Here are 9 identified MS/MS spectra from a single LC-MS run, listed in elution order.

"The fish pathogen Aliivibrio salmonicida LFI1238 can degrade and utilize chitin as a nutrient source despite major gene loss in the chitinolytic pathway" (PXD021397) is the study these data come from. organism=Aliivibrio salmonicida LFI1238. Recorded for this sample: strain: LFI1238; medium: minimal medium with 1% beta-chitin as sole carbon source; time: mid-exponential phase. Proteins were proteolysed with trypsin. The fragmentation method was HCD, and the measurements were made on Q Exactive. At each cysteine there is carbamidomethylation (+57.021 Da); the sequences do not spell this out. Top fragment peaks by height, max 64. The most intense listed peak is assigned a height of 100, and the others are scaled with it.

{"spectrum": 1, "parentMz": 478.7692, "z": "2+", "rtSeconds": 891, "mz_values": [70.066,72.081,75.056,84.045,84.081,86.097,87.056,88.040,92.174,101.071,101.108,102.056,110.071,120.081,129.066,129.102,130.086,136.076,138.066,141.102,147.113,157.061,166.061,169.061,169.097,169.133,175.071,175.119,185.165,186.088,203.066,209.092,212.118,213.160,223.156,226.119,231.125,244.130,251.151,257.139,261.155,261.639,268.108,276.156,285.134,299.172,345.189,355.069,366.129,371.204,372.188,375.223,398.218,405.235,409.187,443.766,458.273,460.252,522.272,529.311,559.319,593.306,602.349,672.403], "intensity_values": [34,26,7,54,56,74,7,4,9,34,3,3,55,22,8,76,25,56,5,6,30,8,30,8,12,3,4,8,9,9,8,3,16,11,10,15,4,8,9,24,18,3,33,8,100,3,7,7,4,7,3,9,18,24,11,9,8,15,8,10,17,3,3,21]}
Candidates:
1) FHLVAQNK (confidence 0.99)
Calculated monoisotopic mass: 955.5240 Da | Neutral mass: 955.524 Da
Peak labels: y1 147.113; y2 261.155; y4 460.252; y5 559.319; y6 672.403; y7++ 405.235; b2 285.134; b3 398.218; y1-H2O 129.102; y1-NH3 130.086; y2-NH3 244.130; y3-H2O 371.204; y3-NH3 372.188; a2 257.139; int LV-CO 185.165; int LV 213.160; int HL-CO 223.156; int HL 251.151; int VAQ 299.172; Imm-V 72.081; Imm-Q-NH3 84.045; Imm-K-NH3 84.081; Imm-L/I 86.097; Imm-N 87.056; Imm-Q 101.071; Imm-K 101.108; Imm-H 110.071; Imm-F 120.081
Probable co-eluting peptide: SDYAISM[+15.9949]R [z=2] - y1 175.119; b2 203.066; b3 366.129; y3 409.187; y4 522.272; y5 593.306

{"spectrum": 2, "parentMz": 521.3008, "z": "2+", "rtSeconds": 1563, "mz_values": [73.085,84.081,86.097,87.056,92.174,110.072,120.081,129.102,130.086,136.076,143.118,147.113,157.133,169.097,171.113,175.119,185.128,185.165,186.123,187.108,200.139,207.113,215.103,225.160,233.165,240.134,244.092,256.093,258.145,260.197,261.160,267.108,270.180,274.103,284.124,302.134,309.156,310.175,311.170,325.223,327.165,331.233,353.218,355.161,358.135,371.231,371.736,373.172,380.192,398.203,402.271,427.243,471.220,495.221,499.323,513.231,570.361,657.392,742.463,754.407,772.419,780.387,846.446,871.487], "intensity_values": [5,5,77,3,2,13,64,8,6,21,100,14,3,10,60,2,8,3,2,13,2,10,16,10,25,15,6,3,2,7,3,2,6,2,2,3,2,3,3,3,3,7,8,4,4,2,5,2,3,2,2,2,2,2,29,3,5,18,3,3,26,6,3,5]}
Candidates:
1) GLVDSAPAALK (confidence 0.99)
Calculated monoisotopic mass: 1040.5866 Da | Neutral mass: 1040.587 Da
Peak labels: y1 147.113; y2 260.197; y3 331.233; y4 402.271; y5 499.323; y6 570.361; y7 657.392; y8 772.419; y9 871.487; b2 171.113; b3 270.180; y1-H2O 129.102; y1-NH3 130.086; y8-H2O 754.407; y9-H2O++ 427.243; a2 143.118; int AL-CO 157.133; int AP 169.097; int AL 185.128; int VD-CO 187.108; int VD 215.103; int APA 240.134; int DSA-H2O 256.093; int DSA 274.103; int VDS-H2O 284.124; int VDS 302.134; int APAA 311.170; int SAPA 327.165; int PAAL 353.218; int VDSA 373.172; Imm-K-NH3 84.081; Imm-L/I 86.097

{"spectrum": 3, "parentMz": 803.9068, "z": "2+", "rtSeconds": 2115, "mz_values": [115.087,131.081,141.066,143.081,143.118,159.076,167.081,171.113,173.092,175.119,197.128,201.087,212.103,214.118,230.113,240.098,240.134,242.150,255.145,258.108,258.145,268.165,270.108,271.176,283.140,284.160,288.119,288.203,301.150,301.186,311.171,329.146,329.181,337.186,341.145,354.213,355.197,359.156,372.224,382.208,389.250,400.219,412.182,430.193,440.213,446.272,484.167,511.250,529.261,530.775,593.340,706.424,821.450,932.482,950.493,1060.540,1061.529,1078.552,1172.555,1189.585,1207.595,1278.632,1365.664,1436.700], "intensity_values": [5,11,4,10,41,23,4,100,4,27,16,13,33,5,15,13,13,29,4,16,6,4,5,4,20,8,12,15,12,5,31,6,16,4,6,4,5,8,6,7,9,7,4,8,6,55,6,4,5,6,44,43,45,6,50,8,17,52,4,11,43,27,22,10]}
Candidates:
1) VAASAEQEDLFGTIR (confidence 0.99)
Calculated monoisotopic mass: 1605.7999 Da | Neutral mass: 1605.799 Da
Peak labels: y1 175.119; y2 288.203; y3 389.250; y4 446.272; y5 593.340; y6 706.424; y7 821.450; y8 950.493; y9 1078.552; y10 1207.595; y11 1278.632; y12 1365.664; y13 1436.700; b2 171.113; b3 242.150; b4 329.181; b5 400.219; b6 529.261; y2-NH3 271.176; y3-NH3 372.224; y8-H2O 932.482; y9-H2O 1060.540; y9-NH3 1061.529; y9-H2O++ 530.775; y10-H2O 1189.585; b4-H2O 311.171; b5-H2O 382.208; b6-H2O 511.250; a2 143.118; a4 301.186; int AA-CO 115.087; int AS-CO 131.081; int AS-H2O 141.066; int AA 143.081; int AS 159.076; int AE-CO 173.092; int AE 201.087; int AAS-H2O 212.103; int AAS 230.113; int EQ-H2O 240.098; int EQ 258.108; int SAE-H2O 270.108; int SAE 288.119; int AASA 301.150; int AEQ 329.146; int ASAE 359.156

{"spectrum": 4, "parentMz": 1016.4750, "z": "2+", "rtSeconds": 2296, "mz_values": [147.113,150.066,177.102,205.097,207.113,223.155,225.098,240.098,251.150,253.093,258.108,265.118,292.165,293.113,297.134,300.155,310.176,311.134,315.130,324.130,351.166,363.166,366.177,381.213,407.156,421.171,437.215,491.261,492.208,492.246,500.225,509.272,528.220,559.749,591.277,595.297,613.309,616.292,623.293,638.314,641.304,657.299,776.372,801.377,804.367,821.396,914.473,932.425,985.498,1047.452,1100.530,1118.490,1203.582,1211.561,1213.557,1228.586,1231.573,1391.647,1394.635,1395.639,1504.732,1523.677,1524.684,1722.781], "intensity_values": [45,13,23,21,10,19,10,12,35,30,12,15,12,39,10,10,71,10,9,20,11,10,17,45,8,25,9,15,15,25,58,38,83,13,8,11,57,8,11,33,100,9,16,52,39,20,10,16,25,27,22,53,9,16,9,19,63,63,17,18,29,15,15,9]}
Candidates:
1) GFADHLYQDAIYEQAYK (confidence 0.99)
Calculated monoisotopic mass: 2030.9374 Da | Neutral mass: 2030.935 Da
Peak labels: y1 147.113; y2 310.176; y3 381.213; y4 509.272; y5 638.314; y6 801.377; y8 985.498; y9 1100.530; y10 1228.586; y11 1391.647; y12 1504.732; y13++ 821.396; b2 205.097; b5 528.220; b6 641.304; b7 804.367; b8 932.425; b9 1047.452; b10 1118.490; b10++ 559.749; b11 1231.573; b11++ 616.292; b12 1394.635; b13 1523.677; b15 1722.781; y2-H2O 292.165; y4-H2O 491.261; y4-NH3 492.246; y10-NH3 1211.561; b6-H2O 623.293; b11-H2O 1213.557; a2 177.102; a5 500.225; a6 613.309; a7 776.372; a11 1203.582; int HL-CO 223.155; int DH-CO 225.098; int EQ-H2O 240.098; int HL 251.150; int DH 253.093; int EQ 258.108; int YE-CO 265.118; int YE 293.113; int DAI 300.155; int QDA 315.130; int ADH 324.130; int QAY 363.166; int DHL 366.177; int YQD 407.156; int YEQ 421.171; int ADHL 437.215; int YEQA 492.208; b12 iso1 1395.639; b13 iso1 1524.684

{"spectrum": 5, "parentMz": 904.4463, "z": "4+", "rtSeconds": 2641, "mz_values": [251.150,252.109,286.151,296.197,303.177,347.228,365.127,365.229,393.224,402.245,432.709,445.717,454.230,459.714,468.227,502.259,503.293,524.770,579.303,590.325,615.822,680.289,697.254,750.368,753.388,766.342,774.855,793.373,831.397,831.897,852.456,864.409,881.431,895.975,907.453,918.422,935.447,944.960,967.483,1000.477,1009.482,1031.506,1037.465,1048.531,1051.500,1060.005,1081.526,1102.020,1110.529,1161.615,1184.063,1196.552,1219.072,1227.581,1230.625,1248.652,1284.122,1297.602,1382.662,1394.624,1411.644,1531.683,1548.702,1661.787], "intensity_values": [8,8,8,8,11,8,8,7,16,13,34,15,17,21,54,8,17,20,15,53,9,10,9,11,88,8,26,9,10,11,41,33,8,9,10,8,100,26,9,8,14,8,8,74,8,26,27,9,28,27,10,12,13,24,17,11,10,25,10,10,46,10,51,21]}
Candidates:
1) ALAHWGNNALLSFTTEGAVIHNTDNDVYSTVQR (confidence 0.99)
Calculated monoisotopic mass: 3613.7550 Da | Neutral mass: 3613.756 Da
Peak labels: y2 303.177; y3 402.245; y4 503.293; y5 590.325; y6 753.388; y7 852.456; y8 967.483; y9 1081.526; y10 1196.552; y11 1297.602; y12 1411.644; y13 1548.702; y13++ 774.855; y14 1661.787; y14++ 831.397; y17++ 944.960; y18++ 1009.482; y19++ 1060.005; y20++ 1110.529; y21++ 1184.063; y22++ 1227.581; y23++ 1284.122; b4 393.224; b5 579.303; b7 750.368; b8 864.409; b8++ 432.709; b9 935.447; b9++ 468.227; b10 1048.531; b10++ 524.770; b11 1161.615; b12 1248.652; y2-NH3 286.151; y12-NH3 1394.624; y13-NH3 1531.683; y13-NH3++ 766.342; y18-H2O++ 1000.477; y19-NH3++ 1051.500; y20-NH3++ 1102.020; y22-NH3++ 1219.072; b9-NH3 918.422; b9-NH3++ 459.714; b10-NH3 1031.506; b12-H2O++ 615.822; a4 365.229; a9 907.453; int IH 251.150; int HN 252.109; y14++ iso1 831.897

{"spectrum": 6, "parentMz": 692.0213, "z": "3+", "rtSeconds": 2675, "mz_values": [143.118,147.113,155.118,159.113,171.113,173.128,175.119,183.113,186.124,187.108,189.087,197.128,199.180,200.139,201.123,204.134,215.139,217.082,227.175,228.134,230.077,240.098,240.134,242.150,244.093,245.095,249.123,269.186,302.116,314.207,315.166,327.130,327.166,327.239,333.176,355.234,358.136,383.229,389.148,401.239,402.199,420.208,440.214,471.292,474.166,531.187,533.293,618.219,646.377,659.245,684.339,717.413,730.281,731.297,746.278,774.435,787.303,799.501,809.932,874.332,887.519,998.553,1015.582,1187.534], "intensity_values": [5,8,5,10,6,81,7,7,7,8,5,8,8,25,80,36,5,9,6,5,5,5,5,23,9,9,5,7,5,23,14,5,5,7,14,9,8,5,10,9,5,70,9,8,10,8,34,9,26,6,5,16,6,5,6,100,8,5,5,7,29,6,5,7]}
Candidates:
1) SLLSGPM[+15.9949]GGDQQLGALISEGK (confidence 0.99)
Calculated monoisotopic mass: 2073.0412 Da | Neutral mass: 2073.042 Da
Peak labels: y1 147.113; y2 204.134; y3 333.176; y4 420.208; y5 533.293; y6 646.377; y7 717.413; y8 774.435; y9 887.519; y10 1015.582; b2 201.123; b3 314.207; b4 401.239; b12 1187.534; y2-H2O 186.124; y2-NH3 187.108; y3-H2O 315.166; y4-H2O 402.199; y10-NH3 998.553; b2-H2O 183.113; b4-H2O 383.229; b7-H2O 684.339; a2 173.128; int LG-CO 143.118; int LG 171.113; int SE-CO 189.087; int LL-CO 199.180; int SE 217.082; int LL 227.175; int GGD 230.077; int QL 242.150; int DQ 244.093; int PM[+15.9949] 245.095; int GPM[+15.9949] 302.116; int LGAL 355.234; int GGDQ 358.136; int SGPM[+15.9949] 389.148; int PM[+15.9949]GGD 474.166

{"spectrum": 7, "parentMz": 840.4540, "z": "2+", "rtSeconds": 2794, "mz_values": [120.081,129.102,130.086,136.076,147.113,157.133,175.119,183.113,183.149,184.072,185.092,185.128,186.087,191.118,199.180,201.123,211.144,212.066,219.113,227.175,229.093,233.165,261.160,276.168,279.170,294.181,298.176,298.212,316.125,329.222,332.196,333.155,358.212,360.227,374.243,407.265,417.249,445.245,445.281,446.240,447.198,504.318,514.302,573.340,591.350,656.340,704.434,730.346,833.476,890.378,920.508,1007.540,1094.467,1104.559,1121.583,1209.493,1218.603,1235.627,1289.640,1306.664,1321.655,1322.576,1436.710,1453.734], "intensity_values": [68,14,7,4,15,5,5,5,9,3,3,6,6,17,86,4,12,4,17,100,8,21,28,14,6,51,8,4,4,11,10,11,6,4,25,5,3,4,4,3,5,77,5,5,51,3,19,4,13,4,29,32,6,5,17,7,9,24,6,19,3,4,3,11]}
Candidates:
1) ILFANNSSEISPIFK (confidence 0.99)
Calculated monoisotopic mass: 1678.8930 Da | Neutral mass: 1678.893 Da
Peak labels: y1 147.113; y2 294.181; y3 407.265; y4 504.318; y5 591.350; y6 704.434; y7 833.476; y8 920.508; y9 1007.540; y10 1121.583; y11 1235.627; y12 1306.664; y13 1453.734; b2 227.175; b3 374.243; b4 445.281; y1-H2O 129.102; y1-NH3 130.086; y5-H2O 573.340; y10-NH3 1104.559; y11-NH3 1218.603; y12-NH3 1289.640; y13-NH3 1436.710; b6-NH3 656.340; a2 199.180; int IS-H2O 183.113; int PI-CO 183.149; int SP 185.092; int AN 186.087; int FA-CO 191.118; int IS 201.123; int PI 211.144; int FA 219.113; int NN 229.093; int ISP 298.176; int NNS 316.125; int LFA 332.196; int FAN 333.155; int PIF 358.212; int SPIF 445.245; int LFAN 446.240; int FANN 447.198; Imm-F 120.081
Probable co-eluting peptide: LFVIDGFCGANPDTR [z=2] - y1 175.119; b2 261.160; y2 276.168; b3 360.227; y7 730.346; y8 890.378; y10 1094.467; y11 1209.493; y12 1322.576

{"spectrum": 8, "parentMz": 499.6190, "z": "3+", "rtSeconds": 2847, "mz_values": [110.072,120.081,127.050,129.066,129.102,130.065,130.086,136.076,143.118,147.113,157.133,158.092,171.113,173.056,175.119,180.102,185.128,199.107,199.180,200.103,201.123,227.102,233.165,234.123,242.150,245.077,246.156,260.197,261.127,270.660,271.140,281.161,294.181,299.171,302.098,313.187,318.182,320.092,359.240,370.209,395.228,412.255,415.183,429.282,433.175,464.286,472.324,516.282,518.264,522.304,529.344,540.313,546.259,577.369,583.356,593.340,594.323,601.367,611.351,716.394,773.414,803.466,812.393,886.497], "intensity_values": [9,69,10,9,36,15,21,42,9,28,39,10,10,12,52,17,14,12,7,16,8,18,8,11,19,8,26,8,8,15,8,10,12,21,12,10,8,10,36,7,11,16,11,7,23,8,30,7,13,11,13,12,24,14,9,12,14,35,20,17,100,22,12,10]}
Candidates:
1) QAVLQAIGDELIAR (confidence 0.99)
Calculated monoisotopic mass: 1495.8358 Da | Neutral mass: 1495.835 Da
Peak labels: y1 175.119; y2 246.156; y3 359.240; y4 472.324; y5 601.367; y6 716.394; y7 773.414; y8 886.497; b2 200.103; b3 299.171; b4 412.255; b5 540.313; b6 611.351; y1-NH3 158.092; y5-H2O 583.356; b3-H2O 281.161; b4-NH3 395.228; b5-H2O 522.304; b6-H2O 593.340; b6-NH3 594.323; int AV-CO 143.118; int AI-CO 157.133; int AV 171.113; int GD 173.056; int AI 185.128; int LQ 242.150; int DE 245.077; int GDE 302.098; int LQA 313.187; int QAIG 370.209; int IGDE 415.183

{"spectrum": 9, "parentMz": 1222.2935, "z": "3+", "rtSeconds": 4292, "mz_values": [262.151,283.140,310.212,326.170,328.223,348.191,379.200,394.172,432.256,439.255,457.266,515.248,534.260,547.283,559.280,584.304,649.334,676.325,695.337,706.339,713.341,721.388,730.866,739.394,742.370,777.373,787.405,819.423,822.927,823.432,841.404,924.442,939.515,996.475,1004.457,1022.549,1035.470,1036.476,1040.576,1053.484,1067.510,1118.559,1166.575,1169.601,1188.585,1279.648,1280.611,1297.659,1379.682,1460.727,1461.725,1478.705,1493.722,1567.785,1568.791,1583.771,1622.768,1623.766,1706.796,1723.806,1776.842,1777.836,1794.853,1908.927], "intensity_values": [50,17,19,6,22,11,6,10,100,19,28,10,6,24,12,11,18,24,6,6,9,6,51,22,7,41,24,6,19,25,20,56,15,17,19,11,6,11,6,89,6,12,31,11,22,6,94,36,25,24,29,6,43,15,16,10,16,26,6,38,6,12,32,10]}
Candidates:
1) ILTEPNASLTEQYIALLATENVNIEFTEDGISR (confidence 0.99)
Calculated monoisotopic mass: 3663.8520 Da | Neutral mass: 3663.859 Da
Peak labels: y2 262.151; y4 432.256; y5 547.283; y6 676.325; y7 777.373; y8 924.442; y9 1053.484; y10 1166.575; y11 1280.611; y12 1379.682; y13 1493.722; y14 1622.768; y15 1723.806; y16 1794.853; b3 328.223; b4 457.266; b7 739.394; b9 939.515; b11 1169.601; b12 1297.659; b13 1460.727; y9-H2O 1035.470; y15-NH3 1706.796; y16-H2O 1776.842; y16-NH3 1777.836; b3-H2O 310.212; b4-H2O 439.255; b7-H2O 721.388; b10-H2O 1022.549; b12-H2O 1279.648; int PNA 283.140; int YIA 348.191; int PNASLT 584.304; b13 iso1 1461.725; y14 iso1 1623.766